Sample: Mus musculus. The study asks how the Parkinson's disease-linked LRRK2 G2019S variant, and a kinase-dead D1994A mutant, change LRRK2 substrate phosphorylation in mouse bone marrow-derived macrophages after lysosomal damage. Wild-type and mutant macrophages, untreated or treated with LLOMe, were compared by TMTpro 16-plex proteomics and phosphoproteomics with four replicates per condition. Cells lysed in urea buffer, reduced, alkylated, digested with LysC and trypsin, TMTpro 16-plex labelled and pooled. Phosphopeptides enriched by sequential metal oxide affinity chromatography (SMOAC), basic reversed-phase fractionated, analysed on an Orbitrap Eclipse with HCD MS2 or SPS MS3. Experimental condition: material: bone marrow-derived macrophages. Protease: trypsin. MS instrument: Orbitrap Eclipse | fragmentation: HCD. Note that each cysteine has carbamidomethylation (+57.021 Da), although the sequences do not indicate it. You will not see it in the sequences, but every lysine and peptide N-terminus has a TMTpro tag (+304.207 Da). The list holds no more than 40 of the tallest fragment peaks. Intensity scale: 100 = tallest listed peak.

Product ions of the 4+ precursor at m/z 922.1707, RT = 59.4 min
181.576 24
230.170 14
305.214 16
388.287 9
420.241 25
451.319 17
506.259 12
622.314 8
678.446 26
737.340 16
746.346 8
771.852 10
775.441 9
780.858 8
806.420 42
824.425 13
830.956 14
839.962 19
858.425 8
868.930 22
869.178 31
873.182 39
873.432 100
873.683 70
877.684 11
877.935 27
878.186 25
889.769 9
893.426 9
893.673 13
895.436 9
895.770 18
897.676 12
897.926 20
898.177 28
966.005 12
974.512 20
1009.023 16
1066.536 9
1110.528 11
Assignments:
- 806.420: b5
- 898.177: precursor-H3PO4++++ 13C2
- 678.446: y3
- 420.241: b1
- 897.926: precursor-H3PO4++++ 13C
- 974.512: y14++
- 839.962: y11++
- 451.319: y1
- 305.214: cleaved tag
- 737.340: b11-H3PO4++
- 1009.023: y15-H3PO4++
- 830.956: y11-H2O++
- 897.676: precursor-H3PO4++++
- 966.005: y14-NH3++
- 1066.536: y16-H3PO4++
- 775.441: y10++
- 622.314: b9-H3PO4++
Plausible peptides:
#1 DVGTEPRS[Phospho]DDDS[Phospho]PGDESYPRRPDNLK [0.85]
#2 something unlisted [0.15]
Mass error: -1.5 ppm
Backbone bonds with an ion: 7 of 25
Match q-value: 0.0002
Protein: Lysosomal-trafficking regulator (Lyst, P97412)
Protein's organism: Mus musculus
Measured neutral mass: 3684.654 Da
Residues the ladder does not order: V2-E5, P6-S12, P13-D15, S17-D23, N24-L25